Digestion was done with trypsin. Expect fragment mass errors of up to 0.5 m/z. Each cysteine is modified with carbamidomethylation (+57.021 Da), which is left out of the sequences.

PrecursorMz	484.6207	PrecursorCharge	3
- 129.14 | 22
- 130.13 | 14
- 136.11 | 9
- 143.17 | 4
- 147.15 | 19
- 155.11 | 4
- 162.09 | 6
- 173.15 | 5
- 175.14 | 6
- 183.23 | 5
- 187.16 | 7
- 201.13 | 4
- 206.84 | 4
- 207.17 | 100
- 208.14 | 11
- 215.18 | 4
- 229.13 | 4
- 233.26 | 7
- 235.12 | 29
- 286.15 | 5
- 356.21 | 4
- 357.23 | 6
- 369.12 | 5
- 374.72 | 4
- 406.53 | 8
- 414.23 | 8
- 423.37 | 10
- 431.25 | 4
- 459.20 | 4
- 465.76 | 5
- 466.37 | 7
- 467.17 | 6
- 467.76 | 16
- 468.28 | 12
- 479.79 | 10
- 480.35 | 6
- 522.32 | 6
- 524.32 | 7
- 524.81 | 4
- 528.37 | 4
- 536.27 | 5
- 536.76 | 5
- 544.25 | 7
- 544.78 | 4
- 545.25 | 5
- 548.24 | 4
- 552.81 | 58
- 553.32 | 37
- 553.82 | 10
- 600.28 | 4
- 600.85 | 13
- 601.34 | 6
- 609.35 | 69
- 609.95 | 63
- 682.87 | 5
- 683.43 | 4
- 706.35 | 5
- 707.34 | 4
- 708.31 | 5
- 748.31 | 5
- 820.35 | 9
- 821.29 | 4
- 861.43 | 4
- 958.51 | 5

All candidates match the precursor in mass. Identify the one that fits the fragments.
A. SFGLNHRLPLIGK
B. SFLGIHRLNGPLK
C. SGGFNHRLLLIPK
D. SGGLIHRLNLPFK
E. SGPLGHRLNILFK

SFLGIHRLNGPLK, choice B.

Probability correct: 99%
Fragment assignments:
mz,ion
207.17,a2
609.35,y11^2
552.81,y10^2
235.12,b2
129.14,y1-18
147.15,y1
467.76,y8^2
600.85,y11-17^2 or y11-18^2
406.53,b7^2
414.23,y4
524.32,y9^2
357.23,y3
528.37,y5